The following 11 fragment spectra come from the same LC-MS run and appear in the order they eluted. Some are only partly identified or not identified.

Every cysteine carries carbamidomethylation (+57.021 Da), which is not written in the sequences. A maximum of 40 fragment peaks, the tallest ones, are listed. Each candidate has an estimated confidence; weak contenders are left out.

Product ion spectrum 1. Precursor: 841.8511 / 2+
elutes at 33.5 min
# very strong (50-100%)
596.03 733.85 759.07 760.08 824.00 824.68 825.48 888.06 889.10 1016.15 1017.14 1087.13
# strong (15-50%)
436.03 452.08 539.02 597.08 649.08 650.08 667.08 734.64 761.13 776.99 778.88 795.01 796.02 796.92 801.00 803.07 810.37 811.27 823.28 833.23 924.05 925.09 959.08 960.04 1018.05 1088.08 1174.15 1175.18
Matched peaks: 1016.15: y10; 596.03: y6; 759.07: y7; 888.06: y8; 1087.13: y11 or b10; 760.08: y7 M+1; 889.10: y8 M+1; 795.01: b8; 1174.15: y12; 539.02: y5; 924.05: b9; 597.08: y6 M+1; 776.99: b8-H2O; 959.08: y9; 452.08: y4; 649.08: b6-H2O; 667.08: b6; 796.02: b8 M+1
Suggested sequence: SEYESAGAEYGSGYGR
Probability: 99%
Mods: none
Formula: C71H99N19O29
Measured neutral mass: 1681.688 Da

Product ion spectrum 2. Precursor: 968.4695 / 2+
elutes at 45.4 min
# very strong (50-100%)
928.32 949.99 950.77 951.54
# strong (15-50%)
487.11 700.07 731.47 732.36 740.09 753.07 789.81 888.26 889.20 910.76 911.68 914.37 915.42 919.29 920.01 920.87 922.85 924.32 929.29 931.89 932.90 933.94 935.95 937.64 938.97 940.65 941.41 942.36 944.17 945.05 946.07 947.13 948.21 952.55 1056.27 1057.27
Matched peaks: 1056.27: y11; 753.07: y15++; 1057.27: y11 M+1; 487.11: y4
Suggested sequence: DGSGDFTTVGEAVAAAPDKK
Probability: 90%
Mods: none
Formula: C82H130N22O32
Measured neutral mass: 1934.924 Da

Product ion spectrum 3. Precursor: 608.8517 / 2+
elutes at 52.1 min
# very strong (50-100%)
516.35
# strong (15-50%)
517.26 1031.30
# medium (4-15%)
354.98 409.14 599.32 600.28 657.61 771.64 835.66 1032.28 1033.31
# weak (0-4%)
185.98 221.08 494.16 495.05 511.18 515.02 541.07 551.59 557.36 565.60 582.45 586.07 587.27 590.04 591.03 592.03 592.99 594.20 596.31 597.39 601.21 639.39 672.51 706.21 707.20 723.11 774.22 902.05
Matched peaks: 516.35: y9++; 1031.30: y9; 1032.28: y9 M+1; 185.98: b2; 511.18: b5
Suggested sequence: GQPEVIVYLAK
Probability: 90%
Mods: none
Formula: C57H93N13O16
Measured neutral mass: 1215.689 Da

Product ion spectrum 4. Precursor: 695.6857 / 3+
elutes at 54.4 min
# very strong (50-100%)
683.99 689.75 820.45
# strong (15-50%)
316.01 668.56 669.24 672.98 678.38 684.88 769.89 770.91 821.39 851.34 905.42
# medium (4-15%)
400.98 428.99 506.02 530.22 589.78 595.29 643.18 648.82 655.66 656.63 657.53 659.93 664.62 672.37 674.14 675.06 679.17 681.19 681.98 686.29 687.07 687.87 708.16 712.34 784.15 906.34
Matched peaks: 820.45: y16++ or b16++; 689.75: precursor-H2O+++; 769.89: y15++; 905.42: b8 or y18++; 316.01: b3-NH3; 530.22: b5-NH3; 712.34: y14++; 648.82: y13++
Suggested sequence: QM(+15.99)GLTDQDIVALSGGHTLGR
Probability: 90%
Mods: oxidation on M2
Formula: C86H145N27O31S
Measured neutral mass: 2084.035 Da

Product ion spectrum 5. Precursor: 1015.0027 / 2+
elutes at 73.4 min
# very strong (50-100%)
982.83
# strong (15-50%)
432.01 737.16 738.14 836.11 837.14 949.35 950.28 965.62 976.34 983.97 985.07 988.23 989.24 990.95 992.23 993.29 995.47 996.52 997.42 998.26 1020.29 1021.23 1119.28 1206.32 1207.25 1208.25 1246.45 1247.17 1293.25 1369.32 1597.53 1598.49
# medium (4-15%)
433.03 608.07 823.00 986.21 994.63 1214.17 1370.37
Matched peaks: 737.16: y6; 836.11: y7; 1206.32: y11; 949.35: y8; 1207.25: y11 M+1; 837.14: y7 M+1; 1119.28: y10; 950.28: y8 M+1; 738.14: y6 M+1; 1369.32: y12; 1020.29: y9; 1370.37: y12 M+1; 608.07: y5; 823.00: b8
Suggested sequence: GPGTAM(+15.99)EYSVALVEQLYGK
Probability: 99%
Mods: oxidation on M6
Formula: C90H141N21O30S
Measured neutral mass: 2027.991 Da

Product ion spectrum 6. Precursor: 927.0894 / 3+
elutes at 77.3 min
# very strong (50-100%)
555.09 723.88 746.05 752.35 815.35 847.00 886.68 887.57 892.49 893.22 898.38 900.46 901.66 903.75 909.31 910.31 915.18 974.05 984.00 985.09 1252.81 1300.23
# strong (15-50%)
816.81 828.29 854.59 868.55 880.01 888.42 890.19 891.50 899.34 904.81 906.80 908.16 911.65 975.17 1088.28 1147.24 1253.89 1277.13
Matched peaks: 984.00: b9; 752.35: y13++; 898.38: y15++; 723.88: y12++; 1252.81: b22++; 746.05: y6; 985.09: b9 M+1; 974.05: y8; 847.00: b15++; 1147.24: b10; 816.81: y14++
Suggested sequence: NPETDDQLAYEGPDFLDLDENLQK
Probability: 90%
Mods: none
Formula: C120H179N29O47
Measured neutral mass: 2778.246 Da

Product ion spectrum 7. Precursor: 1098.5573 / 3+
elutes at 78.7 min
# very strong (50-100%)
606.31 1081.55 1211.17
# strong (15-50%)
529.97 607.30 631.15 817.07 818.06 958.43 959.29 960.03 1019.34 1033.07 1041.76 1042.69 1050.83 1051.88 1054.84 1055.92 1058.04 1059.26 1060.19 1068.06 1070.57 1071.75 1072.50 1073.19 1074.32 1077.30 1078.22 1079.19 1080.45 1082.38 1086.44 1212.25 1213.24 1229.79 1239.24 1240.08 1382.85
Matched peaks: 606.31: y11++; 1211.17: y11; 1081.55: b21-H2O++; 1212.25: y11 M+1; 817.07: y7; 529.97: y4; 1071.75: y20++; 631.15: y5; 959.29: b19-H2O++; 1041.76: b20++; 1239.24: b24++; 958.43: y18++; 818.06: y7 M+1; 1033.07: b20-H2O++; 1382.85: b27++
Suggested sequence: LINEPVEGEGNLLSQLASAM(+15.99)PPTVSVTPEER
Probability: 60%
Other contenders: none of these 40%
Measured neutral mass: 3292.650 Da

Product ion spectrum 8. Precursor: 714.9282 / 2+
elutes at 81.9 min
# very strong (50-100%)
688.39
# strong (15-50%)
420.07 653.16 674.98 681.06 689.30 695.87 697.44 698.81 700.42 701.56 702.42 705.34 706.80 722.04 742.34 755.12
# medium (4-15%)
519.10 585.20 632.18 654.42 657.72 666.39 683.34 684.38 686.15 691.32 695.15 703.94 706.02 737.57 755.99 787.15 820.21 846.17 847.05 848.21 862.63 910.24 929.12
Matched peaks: 420.07: y3; 632.18: y5; 519.10: y4; 706.02: precursor-H2O++; 910.24: b9; 684.38: b7; 846.17: y7
Suggested sequence: VVGDLVTLLVLCK
Probability: 90%
Mods: only the fixed ones
Formula: C65H117N15O18S
Measured neutral mass: 1427.842 Da

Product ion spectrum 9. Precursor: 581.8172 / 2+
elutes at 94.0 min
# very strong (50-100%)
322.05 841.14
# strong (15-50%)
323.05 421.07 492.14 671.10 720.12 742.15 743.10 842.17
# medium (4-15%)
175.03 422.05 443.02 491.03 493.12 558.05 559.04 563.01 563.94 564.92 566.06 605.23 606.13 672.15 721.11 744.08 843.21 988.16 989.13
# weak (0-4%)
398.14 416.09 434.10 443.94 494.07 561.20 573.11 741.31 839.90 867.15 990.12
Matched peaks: 322.05: y2; 841.14: b8; 842.17: b8 M+1; 742.15: b7; 492.14: y4; 421.07: y3; 671.10: b6; 743.10: b7 M+1; 720.12: y6; 558.05: b5; 443.02: b4; 672.15: b6 M+1; 605.23: y5; 493.12: y4 M+1; 422.05: y3 M+1; 175.03: y1; 606.13: y5 M+1; 443.94: b4 M+1; 434.10: y7++; 867.15: y7
Suggested sequence: (-17.03)-QALFDLAVFR
Probability: 99%
Mods: cyclisation to pyroglutamate on the N-terminus
Formula: C56H83N13O14
Measured neutral mass: 1161.620 Da

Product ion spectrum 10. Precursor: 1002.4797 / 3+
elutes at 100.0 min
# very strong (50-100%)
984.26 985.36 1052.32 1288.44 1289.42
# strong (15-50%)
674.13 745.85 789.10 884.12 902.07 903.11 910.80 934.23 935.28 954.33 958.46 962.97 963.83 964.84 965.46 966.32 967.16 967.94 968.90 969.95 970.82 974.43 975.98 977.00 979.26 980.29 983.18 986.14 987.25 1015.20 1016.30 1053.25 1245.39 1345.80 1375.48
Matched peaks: 1288.44: y23++; 1052.32: y19++; 934.23: y8; 967.16: y17++; 789.10: b7; 674.13: y6 or b6; 1345.80: y24++; 935.28: y8 M+1; 1245.39: y11; 1015.20: b9; 884.12: b8-H2O; 958.46: y17-H2O++
Suggested sequence: (+42.01)-ATTNPFDLLGDDDVEDPTLFIAAQEQK
Probability: 90%
Mods: acetylation on the N-terminus
Formula: C132H201N31O49
Measured neutral mass: 3004.417 Da

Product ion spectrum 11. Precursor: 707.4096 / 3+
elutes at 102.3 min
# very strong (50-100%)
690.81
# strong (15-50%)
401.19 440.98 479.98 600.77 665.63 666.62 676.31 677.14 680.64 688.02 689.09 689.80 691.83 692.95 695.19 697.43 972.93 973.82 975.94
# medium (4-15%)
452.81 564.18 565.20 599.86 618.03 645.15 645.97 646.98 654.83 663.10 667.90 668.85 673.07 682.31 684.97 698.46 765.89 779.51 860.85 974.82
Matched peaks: 401.19: y3; 564.18: y4; 452.81: y7++
Suggested sequence: ALFESAALVGASVLQVYLLR
Probability: 90%
Mods: none
Formula: C99H162N24O27
Measured neutral mass: 2119.207 Da

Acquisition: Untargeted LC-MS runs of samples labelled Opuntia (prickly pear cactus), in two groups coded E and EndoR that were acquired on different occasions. The proteins underwent trypsin digestion. These are CID spectra. Fragment m/z values are accurate only to about 0.5.